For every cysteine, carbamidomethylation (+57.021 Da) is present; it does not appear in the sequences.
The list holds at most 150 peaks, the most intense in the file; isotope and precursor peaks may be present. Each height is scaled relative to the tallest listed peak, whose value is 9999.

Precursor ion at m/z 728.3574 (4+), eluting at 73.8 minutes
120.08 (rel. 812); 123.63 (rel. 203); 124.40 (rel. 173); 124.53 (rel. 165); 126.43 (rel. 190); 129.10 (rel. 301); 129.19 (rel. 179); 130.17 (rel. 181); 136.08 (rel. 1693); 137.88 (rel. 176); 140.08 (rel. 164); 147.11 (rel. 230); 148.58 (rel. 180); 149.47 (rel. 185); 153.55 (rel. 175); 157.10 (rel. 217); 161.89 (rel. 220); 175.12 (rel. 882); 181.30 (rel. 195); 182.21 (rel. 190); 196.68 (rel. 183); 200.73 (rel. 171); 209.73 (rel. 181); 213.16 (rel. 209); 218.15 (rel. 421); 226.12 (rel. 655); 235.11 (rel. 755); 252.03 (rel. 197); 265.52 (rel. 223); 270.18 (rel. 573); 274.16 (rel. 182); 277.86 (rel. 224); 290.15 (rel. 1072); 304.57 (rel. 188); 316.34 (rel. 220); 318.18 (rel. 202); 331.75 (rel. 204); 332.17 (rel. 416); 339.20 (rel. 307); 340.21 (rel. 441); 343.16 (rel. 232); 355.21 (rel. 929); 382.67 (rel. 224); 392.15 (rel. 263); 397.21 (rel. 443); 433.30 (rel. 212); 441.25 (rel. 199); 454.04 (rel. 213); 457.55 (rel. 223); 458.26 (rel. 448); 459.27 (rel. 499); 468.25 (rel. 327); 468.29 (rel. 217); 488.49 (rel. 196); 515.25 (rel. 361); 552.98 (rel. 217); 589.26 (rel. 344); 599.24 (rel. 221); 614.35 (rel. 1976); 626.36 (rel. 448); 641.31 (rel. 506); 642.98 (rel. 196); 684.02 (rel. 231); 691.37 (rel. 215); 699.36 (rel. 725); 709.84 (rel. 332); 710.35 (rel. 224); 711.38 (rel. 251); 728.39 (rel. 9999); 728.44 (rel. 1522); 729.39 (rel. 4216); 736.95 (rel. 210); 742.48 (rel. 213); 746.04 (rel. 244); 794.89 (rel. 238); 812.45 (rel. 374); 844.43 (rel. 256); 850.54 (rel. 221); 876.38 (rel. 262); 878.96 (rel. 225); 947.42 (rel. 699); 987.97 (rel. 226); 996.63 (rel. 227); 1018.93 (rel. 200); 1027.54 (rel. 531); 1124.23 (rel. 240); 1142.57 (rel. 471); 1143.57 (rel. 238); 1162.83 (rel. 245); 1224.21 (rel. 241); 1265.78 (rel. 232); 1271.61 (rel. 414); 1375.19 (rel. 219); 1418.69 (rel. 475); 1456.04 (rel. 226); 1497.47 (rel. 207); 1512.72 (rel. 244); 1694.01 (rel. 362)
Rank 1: M[Oxidation]ALQEASEAYLVGLFEDTNLCAIHAK [99%]
Molecular formula: C127H200N32O42S2
Explained intensity: 24%
Bond coverage: 16 of 25
Taxon: Homo sapiens
Order not fixed by the main ion series: M1-L3, Q4-E5, A6-E8, Y10-L11, G13-L14, T18-N19, C21-A22
Peaks accounted for: imm. F 120.08, y1-18 129.10, imm. Y 136.08, y1 147.11, y2 218.15, internal LVG 270.18, internal GLF 318.18, b3 332.17, y3 355.21, internal FED 392.15, y4 468.29, b5 589.26, y6 699.36, y12^2 709.84, y12^2 13C 710.35, y14^2 794.89, y7 812.45, y15^2 844.43, b8 876.38, b9 947.42, y9 1027.54, y10 1142.57, y10 13C 1143.57, y11 1271.61, y12 1418.69

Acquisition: The sample derives from Homo sapiens. The sample: clinical group: histologically normal; time: adult; material: CD4+ T cells; extract: basic reversed-phase peptide fractionation; method: basic reversed-phase fractionation, LTQ Orbitrap Elite; fraction: 15. MS2 fragmentation method: HCD.